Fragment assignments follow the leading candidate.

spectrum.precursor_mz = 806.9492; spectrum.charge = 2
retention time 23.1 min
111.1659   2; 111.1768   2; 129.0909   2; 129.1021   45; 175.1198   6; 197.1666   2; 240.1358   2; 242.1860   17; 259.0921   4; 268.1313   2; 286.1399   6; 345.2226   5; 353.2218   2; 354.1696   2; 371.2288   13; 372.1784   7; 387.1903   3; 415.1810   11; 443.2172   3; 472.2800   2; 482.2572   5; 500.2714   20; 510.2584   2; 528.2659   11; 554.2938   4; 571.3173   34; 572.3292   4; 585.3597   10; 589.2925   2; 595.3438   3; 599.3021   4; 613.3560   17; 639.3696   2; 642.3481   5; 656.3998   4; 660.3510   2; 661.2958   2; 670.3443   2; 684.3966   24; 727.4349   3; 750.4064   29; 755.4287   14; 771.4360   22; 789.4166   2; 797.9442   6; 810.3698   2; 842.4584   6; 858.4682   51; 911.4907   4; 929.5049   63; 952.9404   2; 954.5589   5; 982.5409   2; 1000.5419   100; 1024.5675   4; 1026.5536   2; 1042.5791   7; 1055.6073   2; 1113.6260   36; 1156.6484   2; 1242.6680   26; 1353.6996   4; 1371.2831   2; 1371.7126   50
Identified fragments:
y1: 175.1198
y3: 345.2226
y5: 571.3173
y7: 771.4360
y8: 858.4682
y10: 1000.5419
y11: 1113.6260
y12: 1242.6680
y13: 1371.7126
y14²⁺: 750.4064
b2: 242.1860
b3: 371.2288
b4: 500.2714
b5: 613.3560
b6: 684.3966
b7: 755.4287
b8: 842.4584
b10: 1042.5791
y5-NH3: 554.2938
y13-H2O: 1353.6996
b3-H2O: 353.2218
b4-H2O: 482.2572
b5-H2O: 595.3438
b9-H2O: 911.4907
b10-H2O: 1024.5675
a4: 472.2800
a5: 585.3597
a6: 656.3998
a7: 727.4349
precursor-H2O²⁺: 797.9442
internal-EE: 259.0921
internal-EEI: 372.1784
internal-KEE: 387.1903
internal-EEIA: 443.2172
Assignment: IKEEIAASSLPEAVR (confident, 99%)
Elemental formula: C70H121N19O24 | Cleavages seen: 11 of 14 | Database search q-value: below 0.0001 | Protein match: Uncharacterized protein (Amuc_1409, B2UKV9) | Location: 84-98 | Residues whose order the peaks leave open: S9-L10, P11-E12, A13-V14

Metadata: The sample was obtained from Akkermansia muciniphila ATCC BAA-835. Recorded for this sample: strain: MucT (ATCC BAA-835); material: cells; medium: basal medium; treatment: vehicle control; time: 12 h. Protease: trypsin. Fragmentation was carried out by HCD, with Orbitrap Exploris 480 as the instrument.